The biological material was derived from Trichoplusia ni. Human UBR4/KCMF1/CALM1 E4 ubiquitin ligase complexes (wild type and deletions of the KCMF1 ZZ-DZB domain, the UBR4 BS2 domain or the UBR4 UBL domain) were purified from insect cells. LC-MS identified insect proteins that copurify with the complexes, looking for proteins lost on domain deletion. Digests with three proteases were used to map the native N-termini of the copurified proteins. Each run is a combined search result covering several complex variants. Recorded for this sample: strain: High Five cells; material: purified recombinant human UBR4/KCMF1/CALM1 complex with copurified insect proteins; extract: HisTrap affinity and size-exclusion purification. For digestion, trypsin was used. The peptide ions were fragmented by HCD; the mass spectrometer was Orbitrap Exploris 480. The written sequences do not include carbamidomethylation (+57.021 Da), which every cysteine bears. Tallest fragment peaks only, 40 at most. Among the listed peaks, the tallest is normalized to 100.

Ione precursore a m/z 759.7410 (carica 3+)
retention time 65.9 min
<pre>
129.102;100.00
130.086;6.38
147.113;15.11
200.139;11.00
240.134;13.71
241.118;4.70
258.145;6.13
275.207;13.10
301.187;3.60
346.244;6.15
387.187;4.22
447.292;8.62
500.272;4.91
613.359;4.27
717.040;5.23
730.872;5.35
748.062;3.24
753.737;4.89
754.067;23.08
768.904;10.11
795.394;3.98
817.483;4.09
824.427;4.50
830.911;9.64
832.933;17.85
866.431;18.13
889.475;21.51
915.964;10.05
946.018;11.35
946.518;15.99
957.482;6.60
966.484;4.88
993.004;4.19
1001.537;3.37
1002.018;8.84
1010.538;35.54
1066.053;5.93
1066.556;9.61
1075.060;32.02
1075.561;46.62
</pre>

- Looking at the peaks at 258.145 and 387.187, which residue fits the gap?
  The two peaks differ by 129.042; this matches glutamate (E), residue mass 129.043.

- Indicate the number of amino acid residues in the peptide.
  20 residues long.

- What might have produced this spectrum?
  KEELLQTFAREDEAAVTAKK 0.99

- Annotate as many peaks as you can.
  129.10 is y_1-H2O; 130.09 is y_1-NH3; 147.11 is y_1; 200.14 is int(AK); 240.13 is b_2-H2O; 241.12 is b_2-NH3; 258.15 is b_2; 275.21 is y_2; 301.19 is int(TAK); 346.24 is y_3; 387.19 is b_3; 447.29 is y_4; 500.27 is b_4; 613.36 is b_5; 717.04 is y_19^3+; 730.87 is b_12^2+; 753.74 is parent-H2O^3+; 754.07 is parent-NH3^3+; 768.90 is y_14^2+; 795.39 is b_13^2+; 817.48 is y_8; 824.43 is y_15-NH3^2+; 830.91 is b_14^2+; 832.93 is y_15^2+; 866.43 is b_15^2+; 889.48 is y_16^2+; 915.96 is b_16^2+; 946.02 is y_17^2+; 946.52 is y_17^2+ M+1; 957.48 is b_17-H2O^2+; 966.48 is b_17^2+; 993.00 is b_18-H2O^2+; 1001.54 is y_18-H2O^2+; 1010.54 is y_18^2+; 1066.05 is b_19^2+; 1066.56 is y_19-NH3^2+; 1075.06 is y_19^2+; 1075.56 is y_19^2+ M+1